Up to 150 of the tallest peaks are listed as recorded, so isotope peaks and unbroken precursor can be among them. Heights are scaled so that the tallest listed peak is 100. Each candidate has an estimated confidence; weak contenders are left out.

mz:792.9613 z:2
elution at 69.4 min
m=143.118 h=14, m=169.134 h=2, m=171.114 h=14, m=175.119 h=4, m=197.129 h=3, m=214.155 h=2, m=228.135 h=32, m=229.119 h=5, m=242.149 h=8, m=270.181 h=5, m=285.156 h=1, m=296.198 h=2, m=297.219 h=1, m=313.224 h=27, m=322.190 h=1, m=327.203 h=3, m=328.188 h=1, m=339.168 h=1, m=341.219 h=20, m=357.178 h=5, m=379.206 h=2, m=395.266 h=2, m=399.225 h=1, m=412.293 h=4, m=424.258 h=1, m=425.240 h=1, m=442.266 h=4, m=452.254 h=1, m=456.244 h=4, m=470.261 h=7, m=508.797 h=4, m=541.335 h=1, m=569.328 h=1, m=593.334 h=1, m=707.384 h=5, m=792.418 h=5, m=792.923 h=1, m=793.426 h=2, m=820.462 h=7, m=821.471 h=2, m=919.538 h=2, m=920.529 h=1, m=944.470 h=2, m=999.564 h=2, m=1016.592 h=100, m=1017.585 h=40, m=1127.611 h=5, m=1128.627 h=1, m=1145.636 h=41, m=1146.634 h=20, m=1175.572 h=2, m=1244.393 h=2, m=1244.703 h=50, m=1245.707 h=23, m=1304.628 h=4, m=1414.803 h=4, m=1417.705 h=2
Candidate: VAGIVEPVINTLGFR (99%)
Mods: none
Molecular formula: C73H121N19O20
Calculated monoisotopic mass: 1583.9035 Da
Error: +2.8 ppm
Explained intensity: 82%
Cleavages seen: 12 of 14
Protein match: Ribosome maturation factor RimP (rimP, Q57AA3)
Protein positions: 31-45
Observed mass: 1583.908 Da
Residues the ladder does not order: V1-A2, T11-L12
Peak annotations:
y9: 1016.592
y11: 1244.703
y10: 1145.636
b3: 228.135
a4: 313.224
y11 iso1: 1245.707
b4: 341.219
y10 iso1: 1146.634
b2: 171.114
a2: 143.118
int(AGI): 242.149
y7: 820.462
y10-H2O: 1127.611
y6: 707.384
int(GIV): 270.181
int(VE): 229.119
int(INTL): 442.266
y9++: 508.797
y13: 1414.803
y1: 175.119
int(PV): 197.129
int(VIN): 327.203
y8: 919.538
int(PV-CO): 169.134
y7 iso1: 821.471
y3: 379.206
y9-NH3: 999.564
b6: 569.328
int(PVIN): 424.258
int(GIVE): 399.225
y5: 593.334
int(VEPV): 425.240
y2: 322.190
a6: 541.335

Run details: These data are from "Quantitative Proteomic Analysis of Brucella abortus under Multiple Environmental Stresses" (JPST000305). The specimen is from Brucella abortus. Conditions of this sample: strain: 104-M; material: cells. The protein sample was treated with trypsin for digestion. The instrument used was Q Exactive.